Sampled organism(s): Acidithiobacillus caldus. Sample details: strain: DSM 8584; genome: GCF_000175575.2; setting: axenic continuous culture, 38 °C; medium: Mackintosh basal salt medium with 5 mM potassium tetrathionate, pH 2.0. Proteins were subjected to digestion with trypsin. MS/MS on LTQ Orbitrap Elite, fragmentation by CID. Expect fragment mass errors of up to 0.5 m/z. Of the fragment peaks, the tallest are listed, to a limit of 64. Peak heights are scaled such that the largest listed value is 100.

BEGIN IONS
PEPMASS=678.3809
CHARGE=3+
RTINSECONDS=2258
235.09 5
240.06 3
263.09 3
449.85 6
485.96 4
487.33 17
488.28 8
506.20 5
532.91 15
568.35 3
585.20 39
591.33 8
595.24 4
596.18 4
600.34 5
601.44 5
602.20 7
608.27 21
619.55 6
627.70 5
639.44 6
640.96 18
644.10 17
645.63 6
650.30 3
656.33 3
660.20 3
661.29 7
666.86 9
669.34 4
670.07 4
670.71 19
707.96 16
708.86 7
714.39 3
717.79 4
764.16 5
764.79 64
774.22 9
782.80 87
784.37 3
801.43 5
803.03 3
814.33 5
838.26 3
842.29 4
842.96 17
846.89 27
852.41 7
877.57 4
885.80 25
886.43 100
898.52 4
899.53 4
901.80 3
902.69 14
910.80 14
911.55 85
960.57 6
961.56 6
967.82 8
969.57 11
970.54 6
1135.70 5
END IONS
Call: IVEKPRPEDAPSNLGVVGR, 0.99
Molecular formula: C88H149N27O28 | Precursor mass error: +7.0 ppm | Explained intensity: 39% | Backbone bonds with an ion: 10 of 18 | Protein: UTP--glucose-1-phosphate uridylyltransferase (BAE27_07965, A0A1E7YMH2) | Species: Acidithiobacillus caldus | Precursor neutral mass: 2032.121 Da
Fragment assignments: y9++ 449.85, y5 487.33, y5 13C 488.28, b9++ 532.91, y6 600.34, y18+++ 640.96, y7 714.39, b14-H2O++ 764.79, b14++ 774.22, y15++ 782.80, y8 801.43, b16-H2O++ 842.96, y16++ 846.89, y9 898.52, y17++ 910.80, y18++ 960.57, y10 969.57, y10 13C 970.54, b10 1135.70